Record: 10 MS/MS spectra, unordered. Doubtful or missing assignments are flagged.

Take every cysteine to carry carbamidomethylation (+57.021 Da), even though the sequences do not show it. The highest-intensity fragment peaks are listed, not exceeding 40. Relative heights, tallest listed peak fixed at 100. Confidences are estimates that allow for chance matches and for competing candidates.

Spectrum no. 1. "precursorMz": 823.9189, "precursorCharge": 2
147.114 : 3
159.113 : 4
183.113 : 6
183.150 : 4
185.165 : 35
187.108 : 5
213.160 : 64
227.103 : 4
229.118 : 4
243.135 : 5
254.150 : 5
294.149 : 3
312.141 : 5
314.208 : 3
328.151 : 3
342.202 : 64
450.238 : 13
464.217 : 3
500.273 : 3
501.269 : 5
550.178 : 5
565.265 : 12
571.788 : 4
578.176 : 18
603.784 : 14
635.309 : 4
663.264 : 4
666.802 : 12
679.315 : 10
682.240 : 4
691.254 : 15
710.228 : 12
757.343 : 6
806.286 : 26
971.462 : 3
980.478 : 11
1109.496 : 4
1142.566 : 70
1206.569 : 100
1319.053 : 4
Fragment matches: y1+ (147.114); a2+ (185.165); b2+ (213.160); int PE (227.103); int EV (229.118); int LE (243.135); y2+ (294.149); a3+ (314.208); int PET (328.151); b3+ (342.202); y4+ (450.238); y5-CH4SO+ (501.269); y5+ (565.265); y11-CH4SO++ (571.788); y11++ (603.784); y6+ (679.315); y9+ (980.478); y10+ (1109.496); y11-CH4SO+ (1142.566); y11+ (1206.569)
Plausible peptides:
1. VLEVPETSLNN(+0.98)GVM(+15.99)K (prob. 0.99)
Mods: deamidation on N11 and oxidation on M14 | Precursor error: -0.0 ppm | Bond coverage: 10 of 14

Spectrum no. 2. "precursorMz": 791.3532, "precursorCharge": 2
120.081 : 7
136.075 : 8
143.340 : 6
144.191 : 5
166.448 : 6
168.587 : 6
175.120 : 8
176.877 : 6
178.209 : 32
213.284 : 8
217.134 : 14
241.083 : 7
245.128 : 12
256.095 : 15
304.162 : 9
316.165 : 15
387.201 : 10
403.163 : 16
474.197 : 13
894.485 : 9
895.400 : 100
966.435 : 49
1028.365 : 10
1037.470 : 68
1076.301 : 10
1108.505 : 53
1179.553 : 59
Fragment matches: Imm-F (120.081); Imm-Y (136.075); y1+ (175.120); int PF-CO (217.134); int PF (245.128); b2+ (256.095); y2+ (304.162); int PFA (316.165); int PFAA (387.201); b3+ (403.163); b4+ (474.197); y7+ (895.400); y8+ (966.435); y9+ (1037.470); y10+ (1108.505); y11+ (1179.553)
Plausible peptides:
1. (+43.01)-DPFAAAAPMYAEER (prob. 0.80)
2. other (prob. 0.20)

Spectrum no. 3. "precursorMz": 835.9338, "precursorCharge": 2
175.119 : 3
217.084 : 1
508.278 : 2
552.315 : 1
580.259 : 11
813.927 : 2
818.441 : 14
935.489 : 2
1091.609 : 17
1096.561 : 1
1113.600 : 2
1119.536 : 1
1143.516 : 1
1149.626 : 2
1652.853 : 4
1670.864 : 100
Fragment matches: y1+ (175.119); y4+ (552.315); b5+ (580.259); y9+ (1091.609); parent+ (1670.864)
Plausible peptides:
1. LTVEDPVTLEYITR and a sodium ion in place of a proton (+21.982 Da), position not fixed by the fragments (prob. 0.35)
2. other (prob. 0.65)

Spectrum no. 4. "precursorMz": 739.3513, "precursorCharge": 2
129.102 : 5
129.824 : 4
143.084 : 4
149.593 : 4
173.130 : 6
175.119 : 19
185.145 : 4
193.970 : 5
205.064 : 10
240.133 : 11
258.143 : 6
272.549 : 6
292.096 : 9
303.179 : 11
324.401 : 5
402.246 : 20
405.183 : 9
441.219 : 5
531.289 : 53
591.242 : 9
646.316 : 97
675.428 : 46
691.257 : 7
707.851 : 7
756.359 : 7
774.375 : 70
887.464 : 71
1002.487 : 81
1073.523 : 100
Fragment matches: a2+ (173.130); y1+ (175.119); int GM(+15.99) (205.064); b3-H2O+ (240.133); b3+ (258.143); int SGM(+15.99) (292.096); y2+ (303.179); y3+ (402.246); b4+ (405.183); y4+ (531.289); b6+ (591.242); y5+ (646.316); y6-H2O+ (756.359); y6+ (774.375); y7+ (887.464); y8+ (1002.487); y9+ (1073.523)
Plausible peptides:
1. LSGM(+15.99)ADLQN(+0.98)EVQR (prob. 0.99)
Mods: oxidation on M4 and deamidation on N9 | Precursor error: +0.1 ppm | Bond coverage: 10 of 12

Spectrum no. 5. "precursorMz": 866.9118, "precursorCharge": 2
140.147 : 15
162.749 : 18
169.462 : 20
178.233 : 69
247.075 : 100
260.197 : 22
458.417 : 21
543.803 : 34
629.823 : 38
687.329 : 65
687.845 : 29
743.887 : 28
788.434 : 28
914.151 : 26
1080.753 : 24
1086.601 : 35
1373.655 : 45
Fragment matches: b2+ (247.075); y2+ (260.197); y9++ (543.803); y11++ (629.823); y12++ (687.329); y13++ (743.887); y6+ (788.434); y9+ (1086.601); y12+ (1373.655)
Plausible peptides:
1. MDLN(+0.98)GDGQIDRQELK (prob. 0.65)
2. other (prob. 0.35)

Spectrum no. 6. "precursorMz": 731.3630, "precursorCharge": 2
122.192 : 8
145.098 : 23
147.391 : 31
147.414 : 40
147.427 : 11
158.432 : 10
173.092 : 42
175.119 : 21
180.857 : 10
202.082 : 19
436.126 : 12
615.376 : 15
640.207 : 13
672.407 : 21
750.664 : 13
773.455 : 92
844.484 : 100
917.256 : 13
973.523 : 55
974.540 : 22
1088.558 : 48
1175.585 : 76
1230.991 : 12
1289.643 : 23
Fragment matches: a2+ (145.098); b2+ (173.092); y1+ (175.119); int NS (202.082); y5+ (615.376); y6+ (672.407); y7+ (773.455); y8+ (844.484); y9+ (973.523); y10+ (1088.558); y11+ (1175.585); y12+ (1289.643)
Plausible peptides:
1. TANSDQ(+0.98)ATGVEIVR (prob. 0.99)
Mods: deamidation on Q6 | Precursor error: +0.5 ppm | Bond coverage: 9 of 13

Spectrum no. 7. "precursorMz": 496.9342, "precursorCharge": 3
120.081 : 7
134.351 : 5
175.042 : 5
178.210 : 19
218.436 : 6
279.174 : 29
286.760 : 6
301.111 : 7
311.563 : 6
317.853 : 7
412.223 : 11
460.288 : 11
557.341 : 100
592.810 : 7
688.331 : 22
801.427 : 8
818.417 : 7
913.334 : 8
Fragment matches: Imm-F (120.081); y5++ (279.174); b4+ (412.223); y4+ (460.288); y5+ (557.341); b6+ (688.331)
Plausible peptides:
1. PSQVFELMPLTAR (prob. 0.90)
Mods: none | Precursor error: +0.1 ppm | Bond coverage: 4 of 12

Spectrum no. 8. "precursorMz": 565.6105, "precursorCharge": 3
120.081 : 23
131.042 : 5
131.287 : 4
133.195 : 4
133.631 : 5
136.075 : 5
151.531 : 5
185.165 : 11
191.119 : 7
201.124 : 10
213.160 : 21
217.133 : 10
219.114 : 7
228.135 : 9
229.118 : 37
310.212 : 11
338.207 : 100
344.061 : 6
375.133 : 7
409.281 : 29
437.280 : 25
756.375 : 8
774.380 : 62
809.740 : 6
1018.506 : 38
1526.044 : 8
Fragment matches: Imm-F (120.081); Imm-Y (136.075); b2+ (228.135); b8-H2O+ (756.375); b8+ (774.380); b10+ (1018.506)
Plausible peptides:
1. (+43.01)-AIFASGSPFPEYHTK (prob. 0.40)
2. other (prob. 0.60)

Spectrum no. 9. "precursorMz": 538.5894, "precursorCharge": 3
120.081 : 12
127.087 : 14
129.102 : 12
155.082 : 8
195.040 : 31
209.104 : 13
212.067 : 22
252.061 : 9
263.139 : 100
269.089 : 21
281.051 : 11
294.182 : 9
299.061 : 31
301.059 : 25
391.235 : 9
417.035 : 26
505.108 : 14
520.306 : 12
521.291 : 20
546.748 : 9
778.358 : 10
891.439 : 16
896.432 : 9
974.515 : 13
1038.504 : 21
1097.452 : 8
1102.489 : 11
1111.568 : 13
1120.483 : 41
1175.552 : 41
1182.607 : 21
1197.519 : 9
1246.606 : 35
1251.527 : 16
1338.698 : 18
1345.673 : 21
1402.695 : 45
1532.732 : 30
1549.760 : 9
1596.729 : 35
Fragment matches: Imm-F (120.081); y1-H2O+ (129.102); b2-NH3+ (195.040); b2+ (212.067); b3-NH3+ (252.061); b3+ (269.089); y2+ (294.182); y6+ (778.358); y7+ (891.439); y8-CH4SO+ (974.515); y8+ (1038.504); y9-CH4SO+ (1111.568); y10-CH4SO+ (1182.607); y10+ (1246.606); y12-CH4SO+ (1338.698); y11+ (1345.673); y12+ (1402.695)
Plausible peptides:
1. NN(-17.03)GVAHFLEHM(+15.99)AFK (prob. 0.35)
2. N(-17.03)NGVAHFLEHM(+15.99)AFK (prob. 0.35)
3. other (prob. 0.30)
Same sequence; the site is what is uncertain.

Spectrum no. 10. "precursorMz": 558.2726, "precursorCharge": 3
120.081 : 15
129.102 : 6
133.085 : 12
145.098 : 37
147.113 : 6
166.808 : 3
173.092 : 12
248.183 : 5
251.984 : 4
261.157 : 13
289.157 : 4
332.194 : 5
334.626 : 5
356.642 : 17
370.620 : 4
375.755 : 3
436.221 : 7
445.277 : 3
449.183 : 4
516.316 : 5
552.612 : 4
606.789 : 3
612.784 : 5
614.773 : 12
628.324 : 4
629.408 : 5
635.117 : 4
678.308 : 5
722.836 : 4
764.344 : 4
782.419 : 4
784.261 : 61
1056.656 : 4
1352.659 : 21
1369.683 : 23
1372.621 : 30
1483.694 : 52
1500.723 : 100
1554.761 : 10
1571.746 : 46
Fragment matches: Imm-F (120.081); y1-H2O+ (129.102); a2+ (145.098); y1+ (147.113); b2+ (173.092); y2+ (261.157); y3+ (332.194); y4+ (445.277); y5+ (516.316); y11++ (628.324); b7+ (784.261); y12-NH3+ (1352.659); y12+ (1369.683); y13-NH3+ (1483.694); y13+ (1500.723)
Plausible peptides:
1. TAMNVNDIFLAIANK, carrying a calcium ion in place of two protons (+37.947 Da) at an undetermined site (prob. 0.90)

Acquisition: The study covers Spodoptera frugiperda and Trichoplusia ni. Digestion of the proteins employed trypsin. The peak lists were processed by MaxQuant, which moves fragments of known charge to their 1+ m/z.